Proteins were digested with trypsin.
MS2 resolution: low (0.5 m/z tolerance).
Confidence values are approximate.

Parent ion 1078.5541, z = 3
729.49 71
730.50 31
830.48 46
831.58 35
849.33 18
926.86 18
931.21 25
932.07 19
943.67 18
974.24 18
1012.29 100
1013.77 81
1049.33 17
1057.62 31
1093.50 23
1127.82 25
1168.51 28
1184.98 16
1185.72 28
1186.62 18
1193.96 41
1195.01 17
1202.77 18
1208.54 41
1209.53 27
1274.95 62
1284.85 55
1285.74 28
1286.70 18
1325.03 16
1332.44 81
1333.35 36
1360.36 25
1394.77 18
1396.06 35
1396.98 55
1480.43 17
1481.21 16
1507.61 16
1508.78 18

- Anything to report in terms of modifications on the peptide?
  No, none.

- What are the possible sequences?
  AELEKDYMIDWITNQVVQNITPDLEKK
Probability: 99%

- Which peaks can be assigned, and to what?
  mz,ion
729.49,y6
830.48,y7
943.67,y8
1057.62,y9
1185.72,y10
1284.85,y11
1013.77,y17++
1127.82,y19++
1274.95,y21++
1332.44,y22++
1396.06,y23++
931.21,y23+++
974.24,y24+++
849.33,b7
1093.50,b9
1208.54,b10
1394.77,b11
1507.61,b12
1202.77,b20++
1480.43,b25++
730.50,y6 13C
1186.62,y10 13C
1209.53,b10 13C
1285.74,y11 13C

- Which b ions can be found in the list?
  b7, b9, b10, b11, b12, b20 and b25.

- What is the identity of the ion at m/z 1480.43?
  m/z 1480.43 is due to b25++, that is, the first 25 residues (AELEKDYMIDWITNQVVQNITPDLE), charge 2+.

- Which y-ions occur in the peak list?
  y6, y7, y8, y9, y10, y11, y17, y19, y21, y22, y23 and y24.